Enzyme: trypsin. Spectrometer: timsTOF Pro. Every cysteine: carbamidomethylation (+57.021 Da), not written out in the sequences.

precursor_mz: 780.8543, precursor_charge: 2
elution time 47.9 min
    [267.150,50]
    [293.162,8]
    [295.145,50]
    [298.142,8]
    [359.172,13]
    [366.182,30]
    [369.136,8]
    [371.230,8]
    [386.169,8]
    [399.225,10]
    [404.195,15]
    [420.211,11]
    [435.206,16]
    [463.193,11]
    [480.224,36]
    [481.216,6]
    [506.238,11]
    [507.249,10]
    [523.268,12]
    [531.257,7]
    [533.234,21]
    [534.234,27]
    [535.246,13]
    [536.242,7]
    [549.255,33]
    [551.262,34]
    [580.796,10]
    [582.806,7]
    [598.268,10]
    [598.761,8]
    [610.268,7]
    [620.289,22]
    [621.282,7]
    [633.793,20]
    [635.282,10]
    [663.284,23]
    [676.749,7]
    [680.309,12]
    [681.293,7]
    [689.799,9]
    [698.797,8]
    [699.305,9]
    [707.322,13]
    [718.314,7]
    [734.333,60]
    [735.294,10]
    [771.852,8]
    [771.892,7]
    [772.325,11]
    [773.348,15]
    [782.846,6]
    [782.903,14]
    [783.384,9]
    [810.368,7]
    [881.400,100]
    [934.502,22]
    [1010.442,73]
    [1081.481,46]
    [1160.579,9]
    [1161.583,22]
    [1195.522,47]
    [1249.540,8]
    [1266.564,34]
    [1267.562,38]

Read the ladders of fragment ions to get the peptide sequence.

Precursor (2+) at m/z 780.8543: neutral mass 1559.694 Da.

y series, read from the C-terminus, starting from water plus a proton (19.018):
y(n) 420.211: +401.193 = a gap, left open
y(n) 549.255: +129.044 = E
y(n) 620.289: +71.034 = A
y(n) 734.333: +114.044 = N
y(n) 881.400: +147.067 = F
y(n) 1010.442: +129.042 = E
y(n) 1081.481: +71.039 = A
y(n) 1195.522: +114.041 = N
y(n) 1266.564: +71.042 = A
Delta (MH+ - last y): 294.14 = a mass that would fit F + F

b ions in order from the N-terminus, measured from a proton (1.007):
b2 295.145: +294.138 = a mass that would fit F + F
b3 366.182: +71.037 = A
b4 480.224: +114.042 = N
b5 551.262: +71.038 = A
b6 680.309: +129.047 = E

What the steps support is [gap 294.138]ANAEFNAE[gap 401.193]; they leave the rest open.

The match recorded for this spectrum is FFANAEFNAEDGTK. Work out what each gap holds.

Gap 294.138 -> FF (294.137)
Gap 401.193 -> DGTK (401.191)
Total: 1559.689 Da calculated, 1559.694 Da from the precursor.

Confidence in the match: very high
Fragment matches: a2 at 267.150, b2 at 295.145, b3 at 366.182, internal-ANAE at 386.169, internal-FANA at 404.195, y4 at 420.211, b4-NH3 at 463.193, b4 at 480.224, a5 at 523.268, b5-NH3 at 534.234, y5 at 549.255, b5 at 551.262, y11++ at 598.268, y6 at 620.289, y12++ at 633.793, b6-NH3 at 663.284, b6 at 680.309, y13-NH3++ at 698.797, y13-NH3++ M+1 at 699.305, y13++ at 707.322, y7 at 734.333, precursor-H2O++ at 771.852, y8 at 881.400, y9 at 1010.442, y10 at 1081.481, y11 at 1195.522, y12-NH3 at 1249.540, y12 at 1266.564, y12 M+1 at 1267.562